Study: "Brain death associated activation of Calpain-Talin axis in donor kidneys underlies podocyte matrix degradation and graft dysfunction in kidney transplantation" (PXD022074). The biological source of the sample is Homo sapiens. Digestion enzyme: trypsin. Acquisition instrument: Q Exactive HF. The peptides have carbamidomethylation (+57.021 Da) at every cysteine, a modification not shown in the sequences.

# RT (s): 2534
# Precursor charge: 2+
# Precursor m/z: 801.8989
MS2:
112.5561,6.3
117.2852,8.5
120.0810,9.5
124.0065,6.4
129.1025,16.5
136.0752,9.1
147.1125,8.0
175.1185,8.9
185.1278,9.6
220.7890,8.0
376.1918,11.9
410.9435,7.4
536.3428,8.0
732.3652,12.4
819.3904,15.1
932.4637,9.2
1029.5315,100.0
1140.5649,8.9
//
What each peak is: 175.1185 [y1], 185.1278 [b2], 376.1918 [y3], 732.3652 [y7], 819.3904 [y8], 932.4637 [y9], 1029.5315 [y10], 1140.5649 [y11-NH3]
Interpretation: IATCQPLSGALDNSR - 99%
Chemical formula: C65H111N21O24S | Precursor mass error: +0.1 ppm | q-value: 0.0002 | Protein match: Prominin-2 (PROM2, Q8N271) | Protein's organism: Homo sapiens